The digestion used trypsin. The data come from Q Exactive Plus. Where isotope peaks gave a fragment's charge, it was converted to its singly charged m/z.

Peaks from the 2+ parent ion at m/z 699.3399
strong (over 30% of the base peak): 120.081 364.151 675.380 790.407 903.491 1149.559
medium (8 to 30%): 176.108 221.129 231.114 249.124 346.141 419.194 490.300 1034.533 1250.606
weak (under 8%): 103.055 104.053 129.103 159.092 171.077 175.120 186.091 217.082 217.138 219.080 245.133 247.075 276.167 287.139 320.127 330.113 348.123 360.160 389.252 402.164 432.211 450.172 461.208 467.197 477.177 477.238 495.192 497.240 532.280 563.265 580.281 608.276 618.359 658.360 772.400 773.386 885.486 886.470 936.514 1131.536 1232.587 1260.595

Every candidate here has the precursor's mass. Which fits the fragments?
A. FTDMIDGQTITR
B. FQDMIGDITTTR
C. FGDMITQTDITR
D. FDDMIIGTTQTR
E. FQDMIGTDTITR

A, which is FTDMIDGQTITR. Matched b and y ions per candidate: 15 for A, 3 for B, 5 for C, 3 for D and 5 for E.

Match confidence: very high
Matched peaks:
790.407: y7+
675.380: y6+
1149.559: y10+
364.151: b3+
903.491: y8+
120.081: Imm-F
1034.533: y9+
221.129: a2+
346.141: b3-H2O+
249.124: b2+
1250.606: y11+
490.300: y4+
231.114: b2-H2O+
495.192: b4+
348.123: int. TDM
247.075: int. DM
276.167: y2+
175.120: y1+
219.080: int. DM-CO
104.053: Imm-M
467.197: a4+
773.386: y7-NH3+
389.252: y3+
618.359: y5+
217.082: int. TD
580.281: a5+
217.138: int. MI-CO
360.160: int. DMI
461.208: int. TDMI
772.400: y7-H2O+
658.360: y6-NH3+
245.133: int. MI
886.470: y8-NH3+
402.164: int. DGQT
330.113: int. TDM-H2O
608.276: b5+
1232.587: y11-H2O+
885.486: y8-H2O+
477.177: b4-H2O+